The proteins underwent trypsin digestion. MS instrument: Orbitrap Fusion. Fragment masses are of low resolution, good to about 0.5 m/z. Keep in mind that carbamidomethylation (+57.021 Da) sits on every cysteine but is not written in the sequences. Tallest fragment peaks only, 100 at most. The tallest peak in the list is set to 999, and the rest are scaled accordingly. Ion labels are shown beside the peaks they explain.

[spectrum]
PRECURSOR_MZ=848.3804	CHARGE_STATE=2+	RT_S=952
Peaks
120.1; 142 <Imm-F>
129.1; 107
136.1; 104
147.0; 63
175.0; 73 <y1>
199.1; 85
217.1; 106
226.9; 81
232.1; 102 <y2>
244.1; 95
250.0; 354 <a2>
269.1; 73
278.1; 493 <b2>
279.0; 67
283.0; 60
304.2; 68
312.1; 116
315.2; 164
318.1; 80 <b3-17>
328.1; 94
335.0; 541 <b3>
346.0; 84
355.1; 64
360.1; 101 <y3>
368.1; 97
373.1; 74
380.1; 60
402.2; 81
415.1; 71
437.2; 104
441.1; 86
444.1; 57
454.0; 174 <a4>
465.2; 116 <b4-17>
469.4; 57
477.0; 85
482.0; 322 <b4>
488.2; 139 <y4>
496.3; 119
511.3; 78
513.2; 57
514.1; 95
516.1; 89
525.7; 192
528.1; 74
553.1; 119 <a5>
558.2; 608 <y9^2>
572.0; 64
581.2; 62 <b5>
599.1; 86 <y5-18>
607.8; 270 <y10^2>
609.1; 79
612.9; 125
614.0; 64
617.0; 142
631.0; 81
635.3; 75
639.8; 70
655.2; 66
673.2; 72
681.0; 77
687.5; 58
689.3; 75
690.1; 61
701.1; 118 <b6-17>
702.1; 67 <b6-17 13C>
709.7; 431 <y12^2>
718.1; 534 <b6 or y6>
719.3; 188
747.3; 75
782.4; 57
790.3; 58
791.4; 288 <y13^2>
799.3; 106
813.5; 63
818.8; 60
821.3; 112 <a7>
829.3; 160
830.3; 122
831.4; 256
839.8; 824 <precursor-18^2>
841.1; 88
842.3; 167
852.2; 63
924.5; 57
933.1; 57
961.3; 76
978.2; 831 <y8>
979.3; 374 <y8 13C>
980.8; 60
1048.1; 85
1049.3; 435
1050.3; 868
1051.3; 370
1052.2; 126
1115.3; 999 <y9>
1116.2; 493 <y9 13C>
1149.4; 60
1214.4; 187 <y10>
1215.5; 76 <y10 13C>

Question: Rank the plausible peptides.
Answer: NYGFVHMETEQQGR (confidence 0.99)